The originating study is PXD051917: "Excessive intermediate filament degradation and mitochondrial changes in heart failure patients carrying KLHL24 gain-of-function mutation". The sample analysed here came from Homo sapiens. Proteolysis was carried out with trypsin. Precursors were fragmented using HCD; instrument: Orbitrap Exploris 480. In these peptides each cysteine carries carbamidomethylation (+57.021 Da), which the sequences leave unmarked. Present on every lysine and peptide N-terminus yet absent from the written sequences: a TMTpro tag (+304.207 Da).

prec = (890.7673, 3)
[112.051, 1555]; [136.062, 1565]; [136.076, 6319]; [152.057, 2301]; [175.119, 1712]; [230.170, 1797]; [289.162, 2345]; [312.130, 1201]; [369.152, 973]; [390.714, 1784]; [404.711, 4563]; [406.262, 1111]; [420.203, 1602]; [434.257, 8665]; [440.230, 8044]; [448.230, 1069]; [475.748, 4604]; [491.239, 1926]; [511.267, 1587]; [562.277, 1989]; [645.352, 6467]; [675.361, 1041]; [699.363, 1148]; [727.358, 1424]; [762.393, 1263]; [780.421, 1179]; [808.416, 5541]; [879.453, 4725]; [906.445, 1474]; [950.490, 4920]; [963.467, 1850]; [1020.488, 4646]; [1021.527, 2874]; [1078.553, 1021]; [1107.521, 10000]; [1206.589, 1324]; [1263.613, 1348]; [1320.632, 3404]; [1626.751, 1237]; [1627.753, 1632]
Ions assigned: 175.119 is y1; 289.162 is y3; 420.203 is y4; 491.239 is y5; 562.277 is y6; 675.361 is y7; 762.393 is y8; 906.445 is y10; 963.467 is y11; 1020.488 is y12; 1107.521 is y13; 1206.589 is y14; 1263.613 is y15; 1320.632 is y16; 434.257 is b1; 645.352 is b4; 808.416 is b5; 879.453 is b6; 950.490 is b7; 1021.527 is b8; 1078.553 is b9; 406.262 is a1; 780.421 is a5; 136.076 is immonium Y
Top hit: EPGGYAAAGSGGAGGVSGGGSSLAAMGGR (firm, 99%)
Mods: only the fixed ones
Monoisotopic mass: 2669.2788 Da
Precursor mass error: +0.5 ppm
Explained intensity: 68%
Source protein: Transcription factor GATA-6 (GATA6, Q92908)
Species: Homo sapiens
Neutral mass: 2669.280 Da
Residues the ladder does not order: P2-G4, S10-A13, G20-S21